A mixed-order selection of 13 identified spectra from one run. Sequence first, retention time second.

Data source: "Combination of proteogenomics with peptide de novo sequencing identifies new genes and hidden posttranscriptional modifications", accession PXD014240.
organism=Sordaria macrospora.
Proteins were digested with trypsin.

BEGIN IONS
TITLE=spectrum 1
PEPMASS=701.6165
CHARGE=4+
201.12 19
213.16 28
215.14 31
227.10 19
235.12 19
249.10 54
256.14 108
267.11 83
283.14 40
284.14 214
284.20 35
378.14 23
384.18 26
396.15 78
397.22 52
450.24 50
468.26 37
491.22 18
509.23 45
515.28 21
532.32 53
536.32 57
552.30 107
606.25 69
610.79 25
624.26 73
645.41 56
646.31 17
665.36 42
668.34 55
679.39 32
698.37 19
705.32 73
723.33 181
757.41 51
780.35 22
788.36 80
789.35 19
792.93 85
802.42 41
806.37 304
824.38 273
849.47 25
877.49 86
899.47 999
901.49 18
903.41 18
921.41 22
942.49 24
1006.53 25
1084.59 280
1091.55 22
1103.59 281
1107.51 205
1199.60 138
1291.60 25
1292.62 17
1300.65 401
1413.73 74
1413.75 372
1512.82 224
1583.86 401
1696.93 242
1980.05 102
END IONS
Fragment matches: 536.32 (y4), 665.36 (y5 +E), 802.42 (y6 +H), 899.47 (y7 +P), 450.24 (y7^2), 1084.59 (y9 +GK), 1199.60 (y10 +D), 1300.65 (y11 +T), 1413.75 (y12 +L), 1512.82 (y13 +V), 1583.86 (y14 +A), 1696.93 (y15 +L), 1980.05 (y17 +PW), 267.11 (b2 +EH), 396.15 (b3 +E), 509.23 (b4 +I), 624.26 (b5 +D), 723.33 (b6 +V), 824.38 (b7 +T), 921.41 (b8 +P), 1107.51 (b9 +W), 610.79 (b10^2 +L), 646.31 (b11^2 +A), 698.37 (y12-H2O^2), 249.10 (b2-H2O), 378.14 (b3-H2O), 491.22 (b4-H2O), 606.25 (b5-H2O), 705.32 (b6-H2O), 806.37 (b7-H2O), 903.41 (b8-H2O), 201.12 (int. VT), 213.16 (int. VL), 215.14 (int. LT), 235.12 (int. PH), 256.14 (int. PW-CO), 284.14 (int. PW), 284.20 (int. LAV), 397.22 (int. PWL), 468.26 (int. PWLA)
Peptide call: EHEIDVTPWLAVLTDGKPHEFTIR [0.99]
Probable co-eluting peptide: SVIPETMPLFLR, 2+, precursor 701.89. Ions: 645.41 (y5), 877.49 (y7), 1006.53 (y8), 1103.59 (y9)
RT: 81.5 min

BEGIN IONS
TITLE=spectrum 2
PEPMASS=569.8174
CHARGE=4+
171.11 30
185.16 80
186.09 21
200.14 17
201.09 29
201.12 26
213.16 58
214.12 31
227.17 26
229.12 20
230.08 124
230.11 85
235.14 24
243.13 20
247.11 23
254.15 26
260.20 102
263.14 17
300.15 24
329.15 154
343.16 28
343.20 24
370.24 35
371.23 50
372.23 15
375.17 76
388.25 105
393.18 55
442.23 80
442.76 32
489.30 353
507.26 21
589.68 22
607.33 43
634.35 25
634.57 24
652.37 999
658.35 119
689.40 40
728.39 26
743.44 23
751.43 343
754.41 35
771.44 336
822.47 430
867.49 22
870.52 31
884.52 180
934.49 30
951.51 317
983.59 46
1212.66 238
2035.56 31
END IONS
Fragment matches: 260.20 (y2 +LK), 388.25 (y3 +Q), 489.30 (y4 +T), 652.37 (y5 +Y), 751.43 (y6 +V), 822.47 (y7 +A), 951.51 (y8 +E), 658.35 (b6), 771.44 (b7 +I), 884.52 (b8 +L), 442.76 (b8^2), 983.59 (b9 +V), 1212.66 (b11 +ND), 370.24 (y3-H2O), 371.23 (y3-NH3), 634.35 (y5-H2O), 934.49 (y8-NH3), 754.41 (b7-NH3), 867.49 (b8-NH3), 743.44 (a7), 171.11 (int. AV), 185.16 (int. LV-CO), 186.09 (int. AN), 201.09 (int. EA), 201.12 (int. DL-CO), 213.16 (int. LV), 214.12 (int. VN), 227.17 (int. IL), 229.12 (int. DL), 230.08 (int. ND), 230.11 (int. TQ), 235.14 (int. VY-CO), 243.13 (int. LE), 263.14 (int. VY), 300.15 (int. EAV), 329.15 (int. VND), 343.16 (int. NDL), 343.20 (int. TQL), 375.17 (int. YTQ-H2O), 393.18 (int. YTQ), 442.23 (int. LVND)
Peptide call: KKSEANILVNDLEAVYTQLK [0.99]
RT: 72.6 min

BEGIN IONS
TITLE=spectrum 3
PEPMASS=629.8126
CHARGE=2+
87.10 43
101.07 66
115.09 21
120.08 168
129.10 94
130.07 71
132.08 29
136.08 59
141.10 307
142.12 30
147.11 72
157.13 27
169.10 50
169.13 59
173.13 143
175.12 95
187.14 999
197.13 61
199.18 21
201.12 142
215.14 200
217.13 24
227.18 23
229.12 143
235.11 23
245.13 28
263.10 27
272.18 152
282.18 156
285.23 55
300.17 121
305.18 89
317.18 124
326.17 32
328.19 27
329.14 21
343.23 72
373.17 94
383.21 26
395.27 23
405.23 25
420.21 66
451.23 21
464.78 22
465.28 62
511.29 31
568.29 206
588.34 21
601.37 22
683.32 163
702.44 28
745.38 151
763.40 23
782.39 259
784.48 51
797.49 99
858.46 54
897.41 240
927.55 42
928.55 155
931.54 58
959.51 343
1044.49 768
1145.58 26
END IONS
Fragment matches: 175.12 (y1 +R), 405.23 (y3 +VM), 568.29 (y4 +Y), 683.32 (y5 +D), 782.39 (y6 +V), 897.41 (y7 +D), 1044.49 (y8 +F), 215.14 (b2 +TI), 197.13 (b2-H2O), 187.14 (a2), 235.11 (int. FD-CO), 263.10 (int. FD), 120.08 (immonium F), 136.08 (immonium Y)
Peptide call: TIFDVDYVMR [0.99]
RT: 68.8 min

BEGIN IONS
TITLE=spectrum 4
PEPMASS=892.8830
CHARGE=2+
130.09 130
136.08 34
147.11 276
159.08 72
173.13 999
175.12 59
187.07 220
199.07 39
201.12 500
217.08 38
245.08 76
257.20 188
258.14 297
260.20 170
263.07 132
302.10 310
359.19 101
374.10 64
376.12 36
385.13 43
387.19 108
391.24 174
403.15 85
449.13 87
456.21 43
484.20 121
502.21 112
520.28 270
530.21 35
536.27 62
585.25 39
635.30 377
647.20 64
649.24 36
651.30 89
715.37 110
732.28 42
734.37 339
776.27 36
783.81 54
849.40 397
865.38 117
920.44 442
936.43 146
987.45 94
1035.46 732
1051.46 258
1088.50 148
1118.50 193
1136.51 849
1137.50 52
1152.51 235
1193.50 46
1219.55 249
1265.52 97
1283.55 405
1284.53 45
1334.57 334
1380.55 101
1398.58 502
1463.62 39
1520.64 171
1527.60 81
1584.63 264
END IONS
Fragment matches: 147.11 (y1 +K), 260.20 (y2 +I), 391.24 (y3 +M), 520.28 (y4 +E), 635.30 (y5 +D), 734.37 (y6 +V), 849.40 (y7 +D), 920.44 (y8 +A), 1035.46 (y9 +D), 1136.51 (y10 +T), 1283.55 (y11 +M(ox)), 1398.58 (y12 +D), 1527.60 (y13 +E), 1584.63 (y14 +G), 201.12 (b2 +SL), 258.14 (b3 +G), 387.19 (b4 +E), 502.21 (b5 +D), 130.09 (y1-NH3), 1118.50 (y10-H2O), 1219.55 (y11-CH4SO), 1334.57 (y12-CH4SO), 1380.55 (y12-H2O), 1463.62 (y13-CH4SO), 1520.64 (y14-CH4SO), 783.81 (y14-H2O^2), 484.20 (b5-H2O), 585.25 (b6-CH4SO), 732.28 (b7-H2O), 173.13 (a2), 359.19 (a4), 159.08 (int. GE-CO), 187.07 (int. GE), 199.07 (int. TD-H2O), 217.08 (int. TD), 245.08 (int. ED), 263.07 (int. DM(ox)), 302.10 (int. GED), 376.12 (int. DEM), 403.15 (int. TDAD), 449.13 (int. GEDM(ox))
Peptide call: SLGEDM(ox)TDADVDEMIK [0.99]
RT: 51.7 min

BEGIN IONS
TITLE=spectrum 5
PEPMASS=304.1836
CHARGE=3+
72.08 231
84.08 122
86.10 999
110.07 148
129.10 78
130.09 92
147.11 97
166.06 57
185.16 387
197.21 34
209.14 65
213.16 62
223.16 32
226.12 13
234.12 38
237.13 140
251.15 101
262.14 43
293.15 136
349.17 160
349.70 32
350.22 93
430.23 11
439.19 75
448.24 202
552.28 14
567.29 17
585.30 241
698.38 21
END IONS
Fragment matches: 147.11 (y1 +K), 262.14 (y2 +D), 349.17 (y3 +S), 448.24 (y4 +V), 585.30 (y5 +H), 293.15 (y5^2), 698.38 (y6 +I), 349.70 (y6^2), 213.16 (b2 +LV), 129.10 (y1-H2O), 130.09 (y1-NH3), 430.23 (y4-H2O), 567.29 (y5-H2O), 185.16 (a2), 209.14 (int. HV-CO), 223.16 (int. IH-CO), 237.13 (int. HV), 251.15 (int. IH), 350.22 (int. VIH), 439.19 (int. HVSD), 72.08 (immonium V), 84.08 (immonium K-NH3), 86.10 (immonium L/I), 110.07 (immonium H)
Peptide call: LVIHVSDK [0.99]
RT: 15.3 min

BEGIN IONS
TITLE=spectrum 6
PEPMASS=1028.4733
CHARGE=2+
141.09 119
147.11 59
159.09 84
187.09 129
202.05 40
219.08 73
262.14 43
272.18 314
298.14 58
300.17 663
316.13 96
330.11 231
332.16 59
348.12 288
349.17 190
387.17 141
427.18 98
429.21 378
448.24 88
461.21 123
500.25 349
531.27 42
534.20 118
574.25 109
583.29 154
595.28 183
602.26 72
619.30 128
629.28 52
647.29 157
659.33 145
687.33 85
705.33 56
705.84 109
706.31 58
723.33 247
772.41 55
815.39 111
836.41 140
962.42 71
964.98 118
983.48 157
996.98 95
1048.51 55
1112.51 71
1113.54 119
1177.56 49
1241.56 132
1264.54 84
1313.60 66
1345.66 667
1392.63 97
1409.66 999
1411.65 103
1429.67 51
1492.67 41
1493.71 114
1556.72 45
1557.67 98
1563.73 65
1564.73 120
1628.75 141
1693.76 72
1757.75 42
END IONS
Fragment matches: 147.11 (y1 +K), 262.14 (y2 +D), 349.17 (y3 +S), 448.24 (y4 +V), 595.28 (y5 +M(ox)), 723.33 (y6 +Q), 836.41 (y7 +I), 983.48 (y8 +F), 1241.56 (y10 +EE), 1409.66 (y12 +PA), 300.17 (b2 +LW), 429.21 (b3 +E), 500.25 (b4 +A), 647.29 (b5 +M(ox)), 531.27 (y5-CH4SO), 659.33 (y6-CH4SO), 706.31 (y6-NH3), 1345.66 (y12-CH4SO), 1392.63 (y12-NH3), 1563.73 (y14-CH4SO), 583.29 (b5-CH4SO), 629.28 (b5-H2O), 272.18 (a2), 219.08 (int. AM(ox)), 298.14 (int. PAE), 316.13 (int. WE), 330.11 (int. EAM(ox)-H2O), 348.12 (int. EAM(ox)), 387.17 (int. WEA), 427.18 (int. PAEE), 534.20 (int. WEAM(ox)), 574.25 (int. PAEEF), 159.09 (immonium W), 1564.73 (y14-CH4SO 13C)
Peptide call: LWEAM(ox)PAEEFIQM(ox)VSDK [0.99]
RT: 77.1 min

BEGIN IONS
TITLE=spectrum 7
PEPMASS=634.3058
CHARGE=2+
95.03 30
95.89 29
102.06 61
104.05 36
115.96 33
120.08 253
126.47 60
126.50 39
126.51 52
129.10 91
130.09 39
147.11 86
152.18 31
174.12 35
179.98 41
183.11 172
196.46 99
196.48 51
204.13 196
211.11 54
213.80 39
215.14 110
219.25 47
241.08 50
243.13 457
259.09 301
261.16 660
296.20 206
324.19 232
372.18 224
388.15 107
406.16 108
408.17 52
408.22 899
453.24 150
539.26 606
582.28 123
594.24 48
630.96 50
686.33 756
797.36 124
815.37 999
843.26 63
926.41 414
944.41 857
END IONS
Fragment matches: 147.11 (y1 +K), 204.13 (y2 +G), 261.16 (y3 +G), 408.22 (y4 +F), 539.26 (y5 +M), 686.33 (y6 +F), 815.37 (y7 +E), 944.41 (y8 +E), 211.11 (b2 +(pyro)-QV), 324.19 (b3 +I), 453.24 (b4 +E), 582.28 (b5 +E), 129.10 (y1-H2O), 130.09 (y1-NH3), 797.36 (y7-H2O), 926.41 (y8-H2O), 183.11 (a2), 296.20 (a3), 215.14 (int. IE-CO), 241.08 (int. EE-H2O), 243.13 (int. IE), 259.09 (int. EE), 372.18 (int. IEE), 388.15 (int. EEF-H2O), 406.16 (int. EEF), 102.06 (immonium E), 104.05 (immonium M), 120.08 (immonium F)
Peptide call: (pyro)-QVIEEFMFGGK [0.99]
RT: 96.7 min

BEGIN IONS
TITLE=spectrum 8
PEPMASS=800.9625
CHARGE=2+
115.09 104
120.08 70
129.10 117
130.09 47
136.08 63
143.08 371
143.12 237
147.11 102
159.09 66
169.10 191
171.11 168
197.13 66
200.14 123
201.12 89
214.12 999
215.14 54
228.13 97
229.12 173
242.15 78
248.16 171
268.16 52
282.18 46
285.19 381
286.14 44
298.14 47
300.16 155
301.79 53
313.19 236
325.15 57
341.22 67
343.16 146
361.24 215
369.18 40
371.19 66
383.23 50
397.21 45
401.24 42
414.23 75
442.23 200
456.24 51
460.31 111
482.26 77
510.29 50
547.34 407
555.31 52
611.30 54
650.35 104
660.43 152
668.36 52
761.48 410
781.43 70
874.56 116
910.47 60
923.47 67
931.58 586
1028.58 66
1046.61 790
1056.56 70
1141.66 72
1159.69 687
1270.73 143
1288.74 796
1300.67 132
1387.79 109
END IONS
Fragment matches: 147.11 (y1 +K), 248.16 (y2 +T), 361.24 (y3 +L), 460.31 (y4 +V), 547.34 (y5 +S), 660.43 (y6 +I), 761.48 (y7 +T), 874.56 (y8 +L), 931.58 (y9 +G), 1046.61 (y10 +D), 1159.69 (y11 +L), 1288.74 (y12 +E), 1387.79 (y13 +V), 143.08 (b2 +AA), 214.12 (b3 +A), 313.19 (b4 +V), 442.23 (b5 +E), 129.10 (y1-H2O), 130.09 (y1-NH3), 1270.73 (y12-H2O), 115.09 (a2), 285.19 (a4), 414.23 (a5), 143.12 (int. AV-CO), 171.11 (int. AV), 197.13 (int. LT-H2O), 201.12 (int. IS), 215.14 (int. LT), 229.12 (int. VE), 242.15 (int. AAV), 286.14 (int. LDG), 300.16 (int. AVE), 371.19 (int. AAVE), 401.24 (int. TISV)
Peptide call: AAAVELDGLTISVLTK [0.99]
RT: 81.6 min

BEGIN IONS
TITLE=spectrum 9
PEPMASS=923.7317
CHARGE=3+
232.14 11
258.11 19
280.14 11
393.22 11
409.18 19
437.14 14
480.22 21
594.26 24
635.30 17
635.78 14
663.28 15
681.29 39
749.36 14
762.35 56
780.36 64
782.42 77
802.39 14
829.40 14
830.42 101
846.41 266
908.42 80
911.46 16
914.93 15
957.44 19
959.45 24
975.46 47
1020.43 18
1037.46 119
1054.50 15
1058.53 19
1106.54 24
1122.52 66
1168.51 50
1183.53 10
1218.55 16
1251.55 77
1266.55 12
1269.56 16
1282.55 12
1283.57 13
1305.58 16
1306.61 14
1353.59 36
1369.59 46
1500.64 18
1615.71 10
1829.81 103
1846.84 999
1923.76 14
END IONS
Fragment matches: 393.22 (y3 +M(ox)VK), 749.36 (y6 +NNQ), 846.41 (y7 +P), 975.46 (y8 +E), 1122.52 (y9 +F), 1282.55 (y10 +C(cam)), 1369.59 (y11 +S), 1500.64 (y12 +M), 280.14 (b3 +AAH), 409.18 (b4 +E), 480.22 (b5 +A), 594.26 (b6 +N), 681.29 (b7 +S), 780.36 (b8 +V), 908.42 (b9 +Q), 1037.46 (b10 +E), 1168.51 (b11 +M), 1269.56 (b12 +T), 1923.76 (b17), 782.42 (y7-CH4SO), 829.40 (y7-NH3), 911.46 (y8-CH4SO), 957.44 (y8-H2O), 1058.53 (y9-CH4SO), 1218.55 (y10-CH4SO), 663.28 (b7-H2O), 762.35 (b8-H2O), 1020.43 (b10-NH3), 1251.55 (b12-H2O), 258.11 (int. QE)
Peptide call: AAHEANSVQEMTMSC(cam)FEPNNQM(ox)VK [0.99]
RT: 44.2 min

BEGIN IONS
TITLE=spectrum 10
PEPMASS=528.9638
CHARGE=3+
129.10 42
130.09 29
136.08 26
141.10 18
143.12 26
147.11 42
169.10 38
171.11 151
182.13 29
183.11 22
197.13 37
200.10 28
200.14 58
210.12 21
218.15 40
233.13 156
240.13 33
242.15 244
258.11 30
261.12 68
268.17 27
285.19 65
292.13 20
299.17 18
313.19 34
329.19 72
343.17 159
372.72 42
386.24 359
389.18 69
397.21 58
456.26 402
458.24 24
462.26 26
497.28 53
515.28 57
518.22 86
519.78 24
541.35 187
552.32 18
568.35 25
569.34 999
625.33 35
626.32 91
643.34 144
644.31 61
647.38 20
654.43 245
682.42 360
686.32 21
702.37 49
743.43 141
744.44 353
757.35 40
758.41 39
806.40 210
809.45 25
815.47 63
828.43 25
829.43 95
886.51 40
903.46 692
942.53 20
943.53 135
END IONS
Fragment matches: 147.11 (y1 +K), 218.15 (y2 +A), 386.24 (y4 +PA), 515.28 (y5 +E), 643.34 (y6 +Q), 806.40 (y7 +Y), 903.46 (y8 +P), 343.17 (b3 +RAD), 456.26 (b4 +L), 569.34 (b5 +I), 682.42 (b6 +I), 942.53 (b8 +PY), 129.10 (y1-H2O), 130.09 (y1-NH3), 200.14 (y2-H2O), 497.28 (y5-H2O), 625.33 (y6-H2O), 626.32 (y6-NH3), 552.32 (b5-NH3), 541.35 (a5), 654.43 (a6), 141.10 (int. PA-CO), 169.10 (int. PA), 233.13 (int. PY-CO), 240.13 (int. PAA), 258.11 (int. QE), 261.12 (int. PY), 292.13 (int. YQ), 389.18 (int. PYQ), 518.22 (int. PYQE), 686.32 (int. PYQEPA), 136.08 (immonium Y)
Peptide call: RADLIIPYQEPAAK [0.99]
Probable co-eluting peptide: QVALWEPGR, 2+, precursor 528.29. Ions: 299.17 (b3), 329.19 (y3), 458.24 (y4), 644.31 (y5), 828.43 (y7)
RT: 43.5 min

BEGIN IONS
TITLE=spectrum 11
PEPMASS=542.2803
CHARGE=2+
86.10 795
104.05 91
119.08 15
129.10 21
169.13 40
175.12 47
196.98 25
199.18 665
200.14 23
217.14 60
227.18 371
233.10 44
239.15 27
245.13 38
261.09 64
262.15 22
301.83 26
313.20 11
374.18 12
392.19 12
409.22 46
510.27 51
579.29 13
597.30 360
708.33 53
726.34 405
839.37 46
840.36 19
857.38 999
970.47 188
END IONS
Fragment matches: 175.12 (y1 +R), 262.15 (y2 +S), 409.22 (y3 +F), 510.27 (y4 +T), 597.30 (y5 +S), 726.34 (y6 +E), 857.38 (y7 +M), 970.47 (y8 +L), 227.18 (b2 +IL), 392.19 (y3-NH3), 579.29 (y5-H2O), 708.33 (y6-H2O), 839.37 (y7-H2O), 840.36 (y7-NH3), 199.18 (a2), 217.14 (int. LM-CO), 233.10 (int. ME-CO), 245.13 (int. LM), 261.09 (int. ME), 86.10 (immonium L/I), 104.05 (immonium M)
Peptide call: ILMESTFSR [0.99]
RT: 39.6 min

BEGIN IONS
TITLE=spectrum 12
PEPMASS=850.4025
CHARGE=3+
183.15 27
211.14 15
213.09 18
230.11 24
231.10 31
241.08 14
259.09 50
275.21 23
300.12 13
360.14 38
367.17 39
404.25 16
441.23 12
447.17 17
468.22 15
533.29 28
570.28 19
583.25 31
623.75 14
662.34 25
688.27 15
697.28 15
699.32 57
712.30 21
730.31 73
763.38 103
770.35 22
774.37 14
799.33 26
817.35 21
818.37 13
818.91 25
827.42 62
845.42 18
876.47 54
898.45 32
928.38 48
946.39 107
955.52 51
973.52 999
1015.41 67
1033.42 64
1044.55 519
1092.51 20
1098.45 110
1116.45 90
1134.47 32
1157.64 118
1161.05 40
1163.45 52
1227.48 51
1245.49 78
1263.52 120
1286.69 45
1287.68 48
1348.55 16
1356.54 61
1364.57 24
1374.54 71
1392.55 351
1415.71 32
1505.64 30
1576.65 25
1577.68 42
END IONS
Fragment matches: 275.21 (y2 +KK), 404.25 (y3 +E), 533.29 (y4 +E), 662.34 (y5 +E), 763.38 (y6 +T), 876.47 (y7 +L), 973.52 (y8 +P), 1044.55 (y9 +A), 1157.64 (y10 +I), 1286.69 (y11 +E), 1415.71 (y12 +E), 230.11 (b2 +TQ), 367.17 (b3 +H), 468.22 (b4 +T), 583.25 (b5 +D), 730.31 (b6 +F), 817.35 (b7 +S), 946.39 (b8 +E), 1033.42 (b9 +S), 1134.47 (b10 +T), 1263.52 (b11 +E), 1392.55 (b12 +E), 1505.64 (b13 +I), 955.52 (y8-H2O), 213.09 (b2-NH3), 712.30 (b6-H2O), 799.33 (b7-H2O), 928.38 (b8-H2O), 1015.41 (b9-H2O), 1116.45 (b10-H2O), 1245.49 (b11-H2O), 1374.54 (b12-H2O), 688.27 (b12-NH3^2), 1364.57 (a12), 183.15 (int. PL-CO), 211.14 (int. PL), 231.10 (int. TE), 241.08 (int. EE-H2O), 259.09 (int. EE), 360.14 (int. TEE), 441.23 (int. PLTE), 447.17 (int. ESTE), 570.28 (int. PLTEE), 699.32 (int. PLTEEE), 1287.68 (y11 13C)
Peptide call: TQHTDFSESTEEIAPLTEEEKK [0.99]
RT: 38.7 min

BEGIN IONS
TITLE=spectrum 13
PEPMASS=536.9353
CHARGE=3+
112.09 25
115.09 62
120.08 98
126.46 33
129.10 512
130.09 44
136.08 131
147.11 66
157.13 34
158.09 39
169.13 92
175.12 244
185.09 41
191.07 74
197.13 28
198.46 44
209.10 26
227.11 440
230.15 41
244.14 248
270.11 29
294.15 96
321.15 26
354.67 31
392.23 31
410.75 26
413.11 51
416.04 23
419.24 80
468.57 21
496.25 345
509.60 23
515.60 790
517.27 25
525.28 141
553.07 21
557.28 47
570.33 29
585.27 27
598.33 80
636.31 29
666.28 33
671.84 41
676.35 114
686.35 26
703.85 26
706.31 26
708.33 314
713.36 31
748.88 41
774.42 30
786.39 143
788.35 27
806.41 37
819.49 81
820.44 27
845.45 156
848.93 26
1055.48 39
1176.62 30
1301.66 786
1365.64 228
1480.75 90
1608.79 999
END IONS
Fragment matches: 175.12 (y1 +R), 496.25 (y4 +GTY), 708.33 (y6 +PD), 354.67 (y6^2), 585.27 (y10^2), 1365.64 (y12 +PV), 244.14 (b2 +SR), 598.33 (b6), 557.28 (b10^2), 636.31 (b12^2 +GT), 158.09 (y1-NH3), 321.15 (y2-NH3), 1301.66 (y12-CH4SO), 227.11 (b2-NH3), 570.33 (a6), 515.60 (prec-CH4SO^3), 1608.79 (prec), 270.11 (int. PDG), 112.09 (immonium R-NH3), 136.08 (immonium Y)
Peptide call: SRPVSAM(ox)RPDGTYR [0.99]
RT: 8.1 min